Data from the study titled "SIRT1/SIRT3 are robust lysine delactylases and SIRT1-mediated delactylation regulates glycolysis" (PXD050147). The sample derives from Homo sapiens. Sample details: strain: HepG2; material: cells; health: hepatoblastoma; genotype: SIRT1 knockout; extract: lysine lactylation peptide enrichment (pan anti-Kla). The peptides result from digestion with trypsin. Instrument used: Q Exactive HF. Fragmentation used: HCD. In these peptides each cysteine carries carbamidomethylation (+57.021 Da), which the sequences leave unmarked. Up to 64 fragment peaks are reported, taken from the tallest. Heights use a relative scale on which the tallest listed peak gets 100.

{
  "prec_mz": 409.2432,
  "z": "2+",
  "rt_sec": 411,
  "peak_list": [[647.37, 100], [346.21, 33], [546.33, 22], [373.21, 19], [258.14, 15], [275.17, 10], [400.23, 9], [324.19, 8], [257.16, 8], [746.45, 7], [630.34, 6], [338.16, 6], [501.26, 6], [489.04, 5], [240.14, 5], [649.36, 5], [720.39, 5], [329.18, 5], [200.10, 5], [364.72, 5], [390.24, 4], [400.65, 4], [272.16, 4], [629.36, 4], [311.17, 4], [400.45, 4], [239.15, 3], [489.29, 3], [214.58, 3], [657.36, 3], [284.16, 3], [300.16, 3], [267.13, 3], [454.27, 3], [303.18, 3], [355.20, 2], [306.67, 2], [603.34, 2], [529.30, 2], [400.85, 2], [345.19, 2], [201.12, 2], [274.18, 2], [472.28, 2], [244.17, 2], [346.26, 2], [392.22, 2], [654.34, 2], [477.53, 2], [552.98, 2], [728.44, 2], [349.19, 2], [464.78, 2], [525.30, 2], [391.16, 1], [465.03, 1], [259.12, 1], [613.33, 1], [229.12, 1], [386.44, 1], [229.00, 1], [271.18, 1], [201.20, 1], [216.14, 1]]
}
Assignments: int(AQ) (200.10) | int(VT) (201.12) | a3 (244.17) | y2-18 (257.16) | y2-17 (258.14) | b3 (272.16) | y2 (275.17) | y5^2 (324.19) | y3-17 (329.18) | y3 (346.21) | int(TK(lac)A-18) (355.20) | y6-18^2 (364.72) | int(TK(lac)A) (373.21) | p-18^2 (400.23) | b4 (472.28) | b5-18 (525.30) | y4-17 (529.30) | y4 (546.33) | y5-18 (629.36) | y5-17 (630.34) | y5 (647.37) | b6-17 (654.34) | y6 (746.45)
Candidate peptides:
- AVTK(lac)AQK (confidence 75%)
- something else (confidence 25%)
Neutral mass: 816.472 Da